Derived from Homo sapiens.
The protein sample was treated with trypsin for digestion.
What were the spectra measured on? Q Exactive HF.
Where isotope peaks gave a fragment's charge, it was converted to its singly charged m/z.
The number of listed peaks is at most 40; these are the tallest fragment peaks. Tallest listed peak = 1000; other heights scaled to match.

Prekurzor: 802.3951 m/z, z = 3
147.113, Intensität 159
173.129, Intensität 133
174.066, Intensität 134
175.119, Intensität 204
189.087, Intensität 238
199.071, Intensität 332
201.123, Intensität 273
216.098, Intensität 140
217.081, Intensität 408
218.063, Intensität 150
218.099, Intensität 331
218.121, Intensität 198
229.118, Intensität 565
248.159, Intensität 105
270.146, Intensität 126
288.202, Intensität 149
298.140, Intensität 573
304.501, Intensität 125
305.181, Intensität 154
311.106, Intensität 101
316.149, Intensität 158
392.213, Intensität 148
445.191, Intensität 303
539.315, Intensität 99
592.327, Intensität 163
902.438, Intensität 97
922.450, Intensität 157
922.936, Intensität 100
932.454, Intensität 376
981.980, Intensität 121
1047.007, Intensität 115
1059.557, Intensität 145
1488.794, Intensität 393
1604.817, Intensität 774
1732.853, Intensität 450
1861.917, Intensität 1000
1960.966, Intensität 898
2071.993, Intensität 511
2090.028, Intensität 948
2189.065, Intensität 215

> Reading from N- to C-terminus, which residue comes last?
Residue: lysine (K).

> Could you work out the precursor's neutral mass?
It is 2404.163 Da, since (m/z − 1.00728) × 3 gives that value.

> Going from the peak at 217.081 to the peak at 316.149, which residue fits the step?
The difference is 99.068, which corresponds to valine (V), residue mass 99.068.

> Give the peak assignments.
{"y1 +K": 147.113, "y2 +T": 248.159, "y3 +G": 305.181, "y4 +S": 392.213, "y6 +SL": 592.327, "y10": 1059.557, "y14": 1488.794, "y16 +ED": 1732.853, "y17 +E": 1861.917, "y18 +V": 1960.966, "y19 +E": 2090.028, "y20 +V": 2189.065, "b2 +DT": 217.081, "b3 +V": 316.149, "b4 +E": 445.191, "y17-H2O++": 922.450, "y17-NH3++": 922.936, "y19-H2O": 2071.993, "b2-H2O": 199.071, "b3-H2O": 298.140, "a2": 189.087, "int. TV-CO": 173.129, "int. TV": 201.123, "int. VE": 229.118}

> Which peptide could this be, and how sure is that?
DTVEVEEDSVSRPQLESLSGTK (99%)

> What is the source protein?
Probable helicase senataxin (SETX, Q7Z333), residues 1527 to 1548.

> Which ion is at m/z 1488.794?
The ion y14 accounts for m/z 1488.794: the last 14 residues (SVSRPQLESLSGTK), charge 1+.

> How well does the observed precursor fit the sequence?
Taking 802.3941 as the calculated m/z, the error equals +1.2 ppm.